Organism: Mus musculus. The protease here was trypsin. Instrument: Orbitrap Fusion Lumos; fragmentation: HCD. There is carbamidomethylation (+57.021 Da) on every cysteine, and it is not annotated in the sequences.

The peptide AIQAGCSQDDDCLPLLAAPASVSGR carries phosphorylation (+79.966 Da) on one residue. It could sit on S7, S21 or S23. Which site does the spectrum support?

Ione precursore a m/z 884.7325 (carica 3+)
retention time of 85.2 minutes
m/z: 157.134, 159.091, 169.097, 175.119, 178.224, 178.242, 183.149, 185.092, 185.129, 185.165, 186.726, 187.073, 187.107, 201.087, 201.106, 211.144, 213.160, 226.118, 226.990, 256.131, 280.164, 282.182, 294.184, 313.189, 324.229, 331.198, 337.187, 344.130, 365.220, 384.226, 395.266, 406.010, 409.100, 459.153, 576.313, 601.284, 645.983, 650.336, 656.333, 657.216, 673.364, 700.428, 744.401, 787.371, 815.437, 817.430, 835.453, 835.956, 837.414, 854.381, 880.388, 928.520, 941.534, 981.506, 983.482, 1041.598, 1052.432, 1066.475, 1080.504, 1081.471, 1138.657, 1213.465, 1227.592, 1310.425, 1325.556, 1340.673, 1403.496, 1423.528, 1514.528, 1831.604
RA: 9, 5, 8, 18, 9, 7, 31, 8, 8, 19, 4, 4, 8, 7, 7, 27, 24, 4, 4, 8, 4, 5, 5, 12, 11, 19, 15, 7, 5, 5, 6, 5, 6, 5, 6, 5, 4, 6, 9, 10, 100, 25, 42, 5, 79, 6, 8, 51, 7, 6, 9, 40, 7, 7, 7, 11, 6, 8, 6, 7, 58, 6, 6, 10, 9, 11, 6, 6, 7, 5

S7, not S21, is consistent with y7 at 673.364, y9 at 815.437 and y12 at 1138.657. A fit to y7 at 673.364, y9 at 815.437 and y12 at 1138.657 is obtained with S7 and not with S23. S7 bears the modification, and the peptide is AIQAGCS[+79.9663]QDDDCLPLLAAPASVSGR.

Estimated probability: 99%
Fragment ions:
175.119,y1
576.313,y6
673.364,y7
337.187,y7^2+
744.401,y8
815.437,y9
928.520,y10
1041.598,y11
1138.657,y12
185.129,b2
313.189,b3
384.226,b4
601.284,b6
1514.528,b13
656.333,y7-NH3
157.134,a2
169.097,int AP
183.149,int LP-CO
187.107,int SV
211.144,int LP
256.131,int PAS
324.229,int LPL
395.266,int PLLA